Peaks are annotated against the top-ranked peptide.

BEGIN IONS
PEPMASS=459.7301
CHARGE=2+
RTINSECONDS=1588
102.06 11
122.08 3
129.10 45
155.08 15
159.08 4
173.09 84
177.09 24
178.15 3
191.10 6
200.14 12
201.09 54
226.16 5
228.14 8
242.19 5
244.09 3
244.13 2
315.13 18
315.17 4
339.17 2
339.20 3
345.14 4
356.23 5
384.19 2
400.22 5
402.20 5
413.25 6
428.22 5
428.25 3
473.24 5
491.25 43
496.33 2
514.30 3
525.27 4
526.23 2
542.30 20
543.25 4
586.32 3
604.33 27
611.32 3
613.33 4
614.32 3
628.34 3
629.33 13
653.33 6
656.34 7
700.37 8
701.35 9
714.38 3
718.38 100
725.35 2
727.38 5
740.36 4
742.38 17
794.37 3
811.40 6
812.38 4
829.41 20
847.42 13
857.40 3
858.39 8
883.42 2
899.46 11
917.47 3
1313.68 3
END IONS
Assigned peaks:
ion	m/z
immonium E	102.06
y2-H2O	159.08
a2	173.09
y2	177.09
NL-CO internal	200.14
b2	201.09
NL internal	228.14
LK internal	242.19
EN internal	244.09
b3	315.13
KGE internal	315.17
y4-H2O	345.14
NLK internal	356.23
a4	400.22
KGES internal	402.20
NLKG internal	413.25
b4	428.22
LKGE internal	428.25
y5-H2O	473.24
y5	491.25
y6-H2O	586.32
y6	604.33
b6	613.33
y7-H2O	700.37
y7-NH3	701.35
a7	714.38
y7	718.38
b7-NH3	725.35
b7	742.38
b8-H2O	811.40
b8-NH3	812.38
b8	829.41
y8	847.42
Best hit: AENLKGESA (near certain, 99%)
Elemental formula: C37H63N11O16; Share of listed intensity explained: 72%; Species: Homo sapiens; Measured neutral mass: 917.446 Da; Residues the ladder does not order: K5-G6

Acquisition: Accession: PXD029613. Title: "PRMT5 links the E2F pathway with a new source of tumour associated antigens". Origin (species): Homo sapiens. Conditions of this sample: strain: HCT116; material: colon cancer cells. The peptides under study were measured in the absence of a protease digestion step. Note that the instrument was Orbitrap Fusion Lumos.